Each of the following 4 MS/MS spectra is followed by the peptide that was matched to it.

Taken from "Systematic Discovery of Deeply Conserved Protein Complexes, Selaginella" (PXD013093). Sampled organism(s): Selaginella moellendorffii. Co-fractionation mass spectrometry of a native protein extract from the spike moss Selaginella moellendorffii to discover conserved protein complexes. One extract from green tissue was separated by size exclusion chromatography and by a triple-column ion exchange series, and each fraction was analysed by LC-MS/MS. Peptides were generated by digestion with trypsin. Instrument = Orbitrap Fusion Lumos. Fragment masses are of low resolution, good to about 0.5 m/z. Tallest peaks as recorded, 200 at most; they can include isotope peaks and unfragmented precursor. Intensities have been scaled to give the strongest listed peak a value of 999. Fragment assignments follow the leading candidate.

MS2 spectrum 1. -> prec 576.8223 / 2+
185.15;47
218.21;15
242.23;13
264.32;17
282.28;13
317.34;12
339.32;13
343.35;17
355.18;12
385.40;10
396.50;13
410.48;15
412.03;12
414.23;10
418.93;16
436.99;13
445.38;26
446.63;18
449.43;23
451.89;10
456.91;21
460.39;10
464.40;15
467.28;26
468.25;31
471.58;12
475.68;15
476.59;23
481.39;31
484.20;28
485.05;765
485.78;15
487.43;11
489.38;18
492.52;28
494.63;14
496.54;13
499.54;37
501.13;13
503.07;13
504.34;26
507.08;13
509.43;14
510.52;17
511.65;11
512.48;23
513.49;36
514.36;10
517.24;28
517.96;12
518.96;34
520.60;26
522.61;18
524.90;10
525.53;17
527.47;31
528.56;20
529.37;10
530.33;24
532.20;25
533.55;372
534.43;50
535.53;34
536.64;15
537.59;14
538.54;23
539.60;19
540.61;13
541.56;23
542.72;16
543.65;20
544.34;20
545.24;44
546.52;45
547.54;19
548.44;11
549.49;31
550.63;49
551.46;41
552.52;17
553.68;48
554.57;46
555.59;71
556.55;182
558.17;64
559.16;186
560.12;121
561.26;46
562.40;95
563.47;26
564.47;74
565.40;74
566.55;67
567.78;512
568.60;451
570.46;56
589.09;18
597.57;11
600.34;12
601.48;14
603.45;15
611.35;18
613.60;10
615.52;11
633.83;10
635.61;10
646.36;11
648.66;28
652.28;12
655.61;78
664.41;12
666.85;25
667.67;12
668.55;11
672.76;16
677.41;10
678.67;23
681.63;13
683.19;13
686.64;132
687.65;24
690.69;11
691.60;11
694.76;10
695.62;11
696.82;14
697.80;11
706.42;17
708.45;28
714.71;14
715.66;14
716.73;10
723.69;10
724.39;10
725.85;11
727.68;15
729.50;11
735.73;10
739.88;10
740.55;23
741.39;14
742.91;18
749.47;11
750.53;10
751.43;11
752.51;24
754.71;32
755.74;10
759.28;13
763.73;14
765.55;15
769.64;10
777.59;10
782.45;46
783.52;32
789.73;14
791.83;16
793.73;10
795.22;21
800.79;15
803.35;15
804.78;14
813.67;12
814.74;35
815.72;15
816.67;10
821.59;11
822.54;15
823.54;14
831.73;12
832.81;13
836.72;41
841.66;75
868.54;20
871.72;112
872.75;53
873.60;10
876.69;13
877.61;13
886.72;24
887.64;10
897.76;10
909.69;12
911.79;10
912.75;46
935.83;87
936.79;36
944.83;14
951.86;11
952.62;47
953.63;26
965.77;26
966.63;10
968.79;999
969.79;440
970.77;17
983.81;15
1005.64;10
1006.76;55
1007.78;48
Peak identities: {"968.79": "y9", "485.05": "y9^2", "567.78": "p-18^2", "969.79": "y9 iso1", "533.55": "y10^2", "556.55": "y5-17", "686.64": "y6", "871.72": "y8", "562.40": "b6-18", "935.83": "b9", "1006.76": "b10", "872.75": "y8 iso1", "836.72": "b8", "936.79": "b9 iso1", "814.74": "y7", "445.38": "y4", "687.65": "y6 iso1", "449.43": "b5-18", "815.72": "y7 iso1"}
Best hit: SPPGQIQQVAK
Assignment confidence: 99%

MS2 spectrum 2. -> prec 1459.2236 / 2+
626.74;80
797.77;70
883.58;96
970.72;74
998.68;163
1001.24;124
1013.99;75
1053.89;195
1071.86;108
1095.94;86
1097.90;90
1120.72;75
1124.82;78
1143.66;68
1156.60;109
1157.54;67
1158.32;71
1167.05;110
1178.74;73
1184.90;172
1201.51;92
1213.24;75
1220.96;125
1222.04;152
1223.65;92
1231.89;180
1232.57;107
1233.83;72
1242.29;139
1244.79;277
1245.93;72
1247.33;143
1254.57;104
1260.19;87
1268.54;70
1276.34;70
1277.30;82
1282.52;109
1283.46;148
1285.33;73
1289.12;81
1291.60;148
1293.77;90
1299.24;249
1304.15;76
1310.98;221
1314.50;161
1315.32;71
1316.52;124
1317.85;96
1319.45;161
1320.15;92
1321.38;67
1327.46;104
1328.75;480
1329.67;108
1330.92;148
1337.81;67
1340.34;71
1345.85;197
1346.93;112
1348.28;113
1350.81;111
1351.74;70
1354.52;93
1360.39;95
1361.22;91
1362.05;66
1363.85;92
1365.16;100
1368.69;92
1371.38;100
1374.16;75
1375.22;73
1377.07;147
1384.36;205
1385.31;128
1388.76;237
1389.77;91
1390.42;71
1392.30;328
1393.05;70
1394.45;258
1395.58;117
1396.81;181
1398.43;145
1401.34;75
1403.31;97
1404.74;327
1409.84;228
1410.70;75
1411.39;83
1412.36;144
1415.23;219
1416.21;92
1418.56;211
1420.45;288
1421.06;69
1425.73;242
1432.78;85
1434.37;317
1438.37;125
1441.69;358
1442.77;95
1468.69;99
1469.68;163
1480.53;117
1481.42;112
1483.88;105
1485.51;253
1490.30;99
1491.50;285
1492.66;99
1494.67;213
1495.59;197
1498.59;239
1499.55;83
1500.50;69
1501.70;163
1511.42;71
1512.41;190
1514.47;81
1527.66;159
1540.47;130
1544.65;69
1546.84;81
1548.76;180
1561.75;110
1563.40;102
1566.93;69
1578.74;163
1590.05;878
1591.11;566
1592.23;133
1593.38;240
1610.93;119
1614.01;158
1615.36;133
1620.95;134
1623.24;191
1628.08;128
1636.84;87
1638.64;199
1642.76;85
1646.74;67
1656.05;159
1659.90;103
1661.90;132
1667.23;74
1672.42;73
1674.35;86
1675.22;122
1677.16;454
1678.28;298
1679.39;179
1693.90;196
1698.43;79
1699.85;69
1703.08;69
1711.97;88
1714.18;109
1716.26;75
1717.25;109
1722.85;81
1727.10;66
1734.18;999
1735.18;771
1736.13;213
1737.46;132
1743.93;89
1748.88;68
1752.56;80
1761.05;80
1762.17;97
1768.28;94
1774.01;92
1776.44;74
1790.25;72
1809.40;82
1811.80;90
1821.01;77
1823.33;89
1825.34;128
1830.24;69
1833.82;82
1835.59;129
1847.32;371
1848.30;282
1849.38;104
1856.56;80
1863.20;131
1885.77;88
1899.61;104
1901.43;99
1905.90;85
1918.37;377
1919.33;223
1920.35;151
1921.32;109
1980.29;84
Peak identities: {"1734.18": "y15", "1590.05": "y13", "1735.18": "y15 iso1", "1591.11": "y13 iso1", "1328.75": "b14", "1677.16": "y14", "1918.37": "y17", "1847.32": "y16", "1678.28": "y14 iso1", "1848.30": "y16 iso1", "1244.79": "y10", "1919.33": "y17 iso1", "1310.98": "b14-18", "1345.85": "y11", "1053.89": "b11-18", "1184.90": "b12", "998.68": "y8", "1656.05": "b17-18", "1346.93": "y11 iso1", "1071.86": "b11", "1329.67": "b14 iso1", "1097.90": "y9", "1821.01": "b18", "1245.93": "y10 iso1", "1830.24": "y16-17"}
Best hit: ATDVALGWSVALGSPFTFVTTLEDEYK
Assignment confidence: 90%

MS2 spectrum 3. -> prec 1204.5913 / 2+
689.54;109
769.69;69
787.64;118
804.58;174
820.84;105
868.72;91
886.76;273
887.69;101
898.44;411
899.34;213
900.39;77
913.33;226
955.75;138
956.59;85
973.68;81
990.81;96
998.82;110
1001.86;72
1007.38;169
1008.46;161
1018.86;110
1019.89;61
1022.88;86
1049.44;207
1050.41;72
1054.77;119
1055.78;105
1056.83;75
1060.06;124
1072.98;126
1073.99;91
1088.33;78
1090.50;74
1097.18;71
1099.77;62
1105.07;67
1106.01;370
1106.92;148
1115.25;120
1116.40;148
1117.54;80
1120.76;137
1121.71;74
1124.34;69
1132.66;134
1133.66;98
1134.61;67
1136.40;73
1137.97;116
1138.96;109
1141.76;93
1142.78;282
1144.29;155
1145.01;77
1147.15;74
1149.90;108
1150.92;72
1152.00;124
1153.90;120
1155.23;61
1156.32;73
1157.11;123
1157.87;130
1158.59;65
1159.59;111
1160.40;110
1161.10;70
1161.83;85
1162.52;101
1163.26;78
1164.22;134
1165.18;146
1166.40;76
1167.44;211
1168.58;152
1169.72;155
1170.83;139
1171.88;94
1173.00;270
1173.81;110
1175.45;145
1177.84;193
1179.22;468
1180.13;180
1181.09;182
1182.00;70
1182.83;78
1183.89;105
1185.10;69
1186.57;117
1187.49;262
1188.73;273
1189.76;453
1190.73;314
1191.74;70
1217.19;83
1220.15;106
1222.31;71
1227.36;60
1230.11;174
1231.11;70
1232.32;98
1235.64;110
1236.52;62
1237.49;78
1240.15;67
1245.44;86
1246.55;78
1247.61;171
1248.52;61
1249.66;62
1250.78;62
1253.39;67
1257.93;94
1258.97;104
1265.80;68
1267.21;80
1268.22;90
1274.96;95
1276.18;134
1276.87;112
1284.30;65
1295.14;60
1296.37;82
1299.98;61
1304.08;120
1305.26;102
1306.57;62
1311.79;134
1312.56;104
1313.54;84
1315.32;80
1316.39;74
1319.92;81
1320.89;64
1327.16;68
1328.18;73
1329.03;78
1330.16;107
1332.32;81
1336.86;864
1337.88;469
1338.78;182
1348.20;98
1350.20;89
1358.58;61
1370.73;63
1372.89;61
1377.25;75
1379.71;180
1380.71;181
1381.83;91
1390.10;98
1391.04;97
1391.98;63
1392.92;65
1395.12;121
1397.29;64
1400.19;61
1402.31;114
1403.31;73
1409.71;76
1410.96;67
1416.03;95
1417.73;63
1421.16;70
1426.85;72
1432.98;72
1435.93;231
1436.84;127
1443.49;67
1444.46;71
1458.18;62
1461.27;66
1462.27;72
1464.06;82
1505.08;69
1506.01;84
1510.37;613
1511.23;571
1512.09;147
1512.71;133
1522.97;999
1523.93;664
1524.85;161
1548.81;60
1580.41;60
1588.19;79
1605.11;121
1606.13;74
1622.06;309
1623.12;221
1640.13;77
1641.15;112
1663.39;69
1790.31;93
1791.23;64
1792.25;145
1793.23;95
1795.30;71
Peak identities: {"1522.97": "y13", "1336.86": "y11", "1523.93": "y13 iso1", "1337.88": "y11 iso1", "1189.76": "y10", "1106.01": "y20^2", "1190.73": "y10 iso1", "1622.06": "y14", "886.76": "b9", "1435.93": "y12", "1623.12": "y14 iso1", "804.58": "y6", "955.75": "b10-18", "1132.66": "y9", "1436.84": "y12 iso1", "1605.11": "b16", "787.64": "b8", "1276.87": "b13", "998.82": "y18^2", "689.54": "y5", "1258.97": "b13-18", "887.69": "b9 iso1", "1133.66": "y9 iso1", "868.72": "b9-18", "956.59": "b10-18 iso1", "1506.01": "b15", "1606.13": "b16 iso1", "769.69": "b8-18", "1372.89": "b14-18"}
Best hit: VVITGM[Oxidation]GLVSVFGNDVDTYYDK
Assignment confidence: 99%

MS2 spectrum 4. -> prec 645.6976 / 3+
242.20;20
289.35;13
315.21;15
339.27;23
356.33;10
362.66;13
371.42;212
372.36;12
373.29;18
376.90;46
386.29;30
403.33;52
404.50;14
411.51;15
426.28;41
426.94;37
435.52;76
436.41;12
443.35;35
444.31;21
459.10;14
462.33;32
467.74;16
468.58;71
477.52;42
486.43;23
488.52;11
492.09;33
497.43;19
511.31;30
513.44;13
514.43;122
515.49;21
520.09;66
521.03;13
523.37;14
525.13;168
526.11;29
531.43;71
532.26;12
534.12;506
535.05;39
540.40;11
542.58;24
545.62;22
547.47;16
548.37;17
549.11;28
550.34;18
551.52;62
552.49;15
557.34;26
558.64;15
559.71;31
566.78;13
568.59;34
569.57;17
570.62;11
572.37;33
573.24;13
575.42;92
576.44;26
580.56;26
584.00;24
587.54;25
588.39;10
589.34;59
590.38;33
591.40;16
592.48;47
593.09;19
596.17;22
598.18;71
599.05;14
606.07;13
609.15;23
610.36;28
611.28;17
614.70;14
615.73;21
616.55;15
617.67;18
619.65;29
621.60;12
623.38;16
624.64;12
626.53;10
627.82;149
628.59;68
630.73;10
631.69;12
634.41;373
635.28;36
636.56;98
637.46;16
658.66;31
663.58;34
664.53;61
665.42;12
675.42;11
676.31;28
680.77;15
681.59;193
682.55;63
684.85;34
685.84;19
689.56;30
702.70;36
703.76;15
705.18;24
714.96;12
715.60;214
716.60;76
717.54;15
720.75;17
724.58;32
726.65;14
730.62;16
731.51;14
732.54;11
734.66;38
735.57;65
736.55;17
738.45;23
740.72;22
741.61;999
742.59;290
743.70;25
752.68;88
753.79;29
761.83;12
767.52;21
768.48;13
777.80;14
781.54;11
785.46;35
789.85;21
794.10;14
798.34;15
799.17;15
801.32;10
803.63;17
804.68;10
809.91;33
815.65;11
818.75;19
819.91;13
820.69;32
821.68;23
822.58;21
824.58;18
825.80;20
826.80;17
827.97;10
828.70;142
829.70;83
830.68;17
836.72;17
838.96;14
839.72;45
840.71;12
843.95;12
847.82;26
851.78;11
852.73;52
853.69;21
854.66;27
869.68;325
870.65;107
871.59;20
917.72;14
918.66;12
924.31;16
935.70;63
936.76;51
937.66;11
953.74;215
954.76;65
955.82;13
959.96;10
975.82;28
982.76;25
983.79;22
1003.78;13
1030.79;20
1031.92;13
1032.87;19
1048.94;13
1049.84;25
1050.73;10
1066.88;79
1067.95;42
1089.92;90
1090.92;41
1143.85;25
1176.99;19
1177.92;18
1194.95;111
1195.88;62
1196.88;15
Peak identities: {"741.61": "y7", "534.12": "b10^2", "869.68": "y8", "742.59": "y7 iso1", "953.74": "b9", "371.42": "y7^2", "681.59": "b6", "525.13": "b10-18^2", "627.82": "y12^2", "514.43": "y5-17", "1194.95": "b11", "870.65": "y8 iso1", "752.68": "b7", "1066.88": "b10", "531.43": "y5", "954.76": "b9 iso1", "682.55": "b6 iso1", "1195.88": "b11 iso1", "551.52": "b5-17", "403.33": "y4", "592.48": "y11^2", "839.72": "b8", "1067.95": "b10 iso1", "734.66": "b7-18", "568.59": "b5", "663.58": "b6-18", "753.79": "b7 iso1", "982.76": "y9", "515.49": "y5-17 iso1", "569.57": "b5 iso1", "552.49": "b5-17 iso1", "404.50": "y4 iso1", "532.26": "y5 iso1", "840.71": "b8 iso1"}
Best hit: QIVNLIASNIQPLQNGGR
Assignment confidence: 99%